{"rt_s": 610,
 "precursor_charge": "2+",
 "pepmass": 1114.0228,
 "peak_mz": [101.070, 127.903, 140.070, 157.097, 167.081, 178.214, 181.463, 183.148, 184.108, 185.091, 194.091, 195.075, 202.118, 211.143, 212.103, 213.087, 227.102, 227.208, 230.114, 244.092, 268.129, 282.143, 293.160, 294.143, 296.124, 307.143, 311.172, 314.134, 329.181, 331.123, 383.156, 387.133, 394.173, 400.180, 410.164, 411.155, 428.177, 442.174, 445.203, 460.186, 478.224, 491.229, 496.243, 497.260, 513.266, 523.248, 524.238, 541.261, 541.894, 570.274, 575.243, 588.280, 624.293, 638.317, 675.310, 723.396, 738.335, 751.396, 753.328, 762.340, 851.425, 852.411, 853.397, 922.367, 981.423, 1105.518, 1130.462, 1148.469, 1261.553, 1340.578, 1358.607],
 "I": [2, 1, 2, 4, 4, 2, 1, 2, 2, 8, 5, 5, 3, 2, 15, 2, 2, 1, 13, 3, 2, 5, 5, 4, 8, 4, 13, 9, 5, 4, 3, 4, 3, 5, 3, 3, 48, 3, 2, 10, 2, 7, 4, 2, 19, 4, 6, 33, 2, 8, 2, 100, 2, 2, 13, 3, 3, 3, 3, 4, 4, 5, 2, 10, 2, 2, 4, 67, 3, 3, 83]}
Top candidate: QTVPSENIPLPEC(cam)SSPPSC(cam)K
How sure: very high
Modifications: carbamidomethylation on C13 and carbamidomethylation on C19
Molecular formula: C93H151N25O34S2
Precursor error: +0.6 ppm
Intensity explained: 86%
Bond coverage: 13 of 19
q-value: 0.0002
Precursor neutral mass: 2226.031 Da
Peak labels: 588.280 [y5], 1358.607 [y12], 1148.469 [y10], 428.177 [int PSEN], 541.261 [int PSENI], 513.266 [b5], 212.103 [b2-H2O], 675.310 [y6], 311.172 [b3-H2O], 230.114 [b2], 922.367 [y8], 314.134 [int PSE], 296.124 [int PSE-H2O], 185.091 [int PS], 570.274 [y5-H2O], 491.229 [y4], 329.181 [b3], 852.411 [b8-NH3], 282.143 [int SPP], 496.243 [b5-NH3], 387.133 [int PEC(cam)], 1130.462 [y10-H2O], 331.123 [int SEN], 851.425 [b8-H2O], 762.340 [y7], 307.143 [y2], 157.097 [int PS-CO], 167.081 [int PS-H2O], 244.092 [int EN], 202.118 [a2], 442.174 [int PPSC(cam)], 394.173 [y3], 738.335 [b7-H2O], 1261.553 [y11], 183.148 [int IP-CO], 101.070 [a1], 624.293 [b6-H2O], 227.102 [int PE], 638.317 [int PSENIP], 211.143 [int IP], 213.087 [b2-NH3]

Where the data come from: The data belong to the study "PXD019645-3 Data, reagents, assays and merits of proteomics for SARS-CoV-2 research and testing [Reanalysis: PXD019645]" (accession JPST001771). Recorded for this sample: material: cells. The sample was digested using trypsin. For these measurements the instrument was Orbitrap Fusion Lumos.